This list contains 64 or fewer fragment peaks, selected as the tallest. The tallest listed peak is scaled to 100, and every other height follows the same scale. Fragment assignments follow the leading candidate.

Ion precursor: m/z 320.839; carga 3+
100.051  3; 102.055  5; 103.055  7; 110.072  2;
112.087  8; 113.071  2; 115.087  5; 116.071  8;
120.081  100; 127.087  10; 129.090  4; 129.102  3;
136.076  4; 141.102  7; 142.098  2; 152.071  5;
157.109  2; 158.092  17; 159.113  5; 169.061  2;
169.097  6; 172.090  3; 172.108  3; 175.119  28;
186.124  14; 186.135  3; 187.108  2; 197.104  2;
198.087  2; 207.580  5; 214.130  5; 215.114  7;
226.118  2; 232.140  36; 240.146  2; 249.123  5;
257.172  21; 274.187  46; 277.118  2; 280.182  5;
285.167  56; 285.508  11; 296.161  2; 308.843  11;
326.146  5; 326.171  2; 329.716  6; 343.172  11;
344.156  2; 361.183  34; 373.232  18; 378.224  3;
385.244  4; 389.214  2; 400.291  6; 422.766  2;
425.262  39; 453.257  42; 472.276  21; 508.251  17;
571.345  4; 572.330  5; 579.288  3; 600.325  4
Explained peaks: {"175.119": "y1", "232.140": "y2", "361.183": "y3", "508.251": "y4", "579.288": "y5", "226.118": "y6(3+)", "214.130": "b1", "285.167": "b2", "453.257": "b4", "600.325": "b5", "157.109": "y1-18", "158.092": "y1-17", "215.114": "y2-17", "343.172": "y3-18", "344.156": "y3-17", "172.090": "y3-18(2+)", "186.135": "a1", "257.172": "a2", "425.262": "a4", "572.330": "a5", "141.102": "internal AP-28", "169.097": "internal AP", "249.123": "internal FE-28", "277.118": "internal FE", "102.055": "imm E", "112.087": "imm R-17", "120.081": "imm F"}
Best match: (cam)-RAPAFEGR
ID confidence: 75%
Other possibilities: anything else [25%]
Observed mass: 959.495 Da

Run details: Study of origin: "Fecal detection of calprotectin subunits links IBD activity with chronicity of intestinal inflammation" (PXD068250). The sample analysed here came from Homo sapiens. The digest was prepared with trypsin. Data were collected with HCD fragmentation on Orbitrap Eclipse.